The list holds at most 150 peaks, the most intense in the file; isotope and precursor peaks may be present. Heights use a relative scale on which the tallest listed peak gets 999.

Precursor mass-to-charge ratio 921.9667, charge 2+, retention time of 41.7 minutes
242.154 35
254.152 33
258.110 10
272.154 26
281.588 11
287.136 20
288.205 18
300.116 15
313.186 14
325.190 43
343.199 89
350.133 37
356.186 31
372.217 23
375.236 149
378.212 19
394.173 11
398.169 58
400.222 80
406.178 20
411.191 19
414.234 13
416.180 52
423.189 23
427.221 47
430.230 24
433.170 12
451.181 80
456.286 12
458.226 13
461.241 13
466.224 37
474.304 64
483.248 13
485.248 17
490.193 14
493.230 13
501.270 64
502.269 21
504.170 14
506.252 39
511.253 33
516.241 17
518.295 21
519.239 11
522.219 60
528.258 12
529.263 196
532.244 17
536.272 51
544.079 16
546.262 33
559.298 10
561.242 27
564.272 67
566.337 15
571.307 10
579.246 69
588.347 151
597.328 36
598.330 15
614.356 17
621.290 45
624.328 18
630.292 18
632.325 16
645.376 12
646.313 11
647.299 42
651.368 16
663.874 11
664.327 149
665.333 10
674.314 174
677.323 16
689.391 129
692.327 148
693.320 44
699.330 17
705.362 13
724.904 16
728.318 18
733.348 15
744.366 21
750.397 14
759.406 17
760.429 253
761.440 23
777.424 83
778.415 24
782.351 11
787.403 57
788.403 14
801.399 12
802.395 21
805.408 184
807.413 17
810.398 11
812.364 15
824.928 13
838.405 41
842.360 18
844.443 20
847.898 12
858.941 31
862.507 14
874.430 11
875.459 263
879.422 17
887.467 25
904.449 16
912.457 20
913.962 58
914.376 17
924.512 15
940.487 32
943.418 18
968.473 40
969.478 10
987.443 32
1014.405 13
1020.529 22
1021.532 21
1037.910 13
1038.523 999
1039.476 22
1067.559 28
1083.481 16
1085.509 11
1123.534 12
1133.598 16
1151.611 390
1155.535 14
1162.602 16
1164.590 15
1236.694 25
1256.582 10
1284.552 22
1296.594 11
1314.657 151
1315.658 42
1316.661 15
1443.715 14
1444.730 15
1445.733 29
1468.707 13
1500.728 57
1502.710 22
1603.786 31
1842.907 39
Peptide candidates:
  AGITGEYIYDATNVSLR [high, 99%]
Chemical formula: C81H127N21O28
Precursor error: +1.6 ppm
Backbone bonds with an ion: 13 of 16
Source protein: TonB-linked outer membrane protein, SusC/RagA family (SAMN05444388_10228, A0A1M5IBV6)
Observed mass: 1841.919 Da
Ions assigned: 1038.523 = y9 | 1151.611 = y10 | 875.459 = y8 | 760.429 = y7 | 529.263 = b6 | 805.408 = b8 | 674.314 = b7-18 | 1314.657 = y11 | 588.347 = y5 | 664.327 = a7 | 375.236 = y3 | 692.327 = b7 | 689.391 = y6 | 343.199 = b4 | 451.181 = internal TGEY | 400.222 = b5 | 474.304 = y4 | 501.270 = a6 | 1500.728 = y13 | 787.403 = b8-18 | 325.190 = b4-18 | 1315.658 = y11 iso1 | 968.473 = b9 | 350.133 = internal GEY | 242.154 = b3 | 511.253 = b6-18 | 1020.529 = y9-18 | 1021.532 = y9-18 iso1 | 502.269 = a6 iso1 | 287.136 = internal ATN | 288.205 = y2 | 1083.481 = b10 | 1133.598 = y10-18 | 1316.661 = y11 iso2 | 1444.730 = y12 iso1 | 1443.715 = y12 | 788.403 = b8-18 iso1 | 414.234 = internal NVSL | 1468.707 = b14 | 456.286 = y4-18 | 801.399 = y14(2+) | 665.333 = a7 iso1 | 969.478 = b9 iso1

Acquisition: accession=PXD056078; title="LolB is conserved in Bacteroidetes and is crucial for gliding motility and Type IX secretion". Organism(s): Flavobacterium johnsoniae. Proteolytic enzyme: trypsin. The instrument was timsTOF Pro.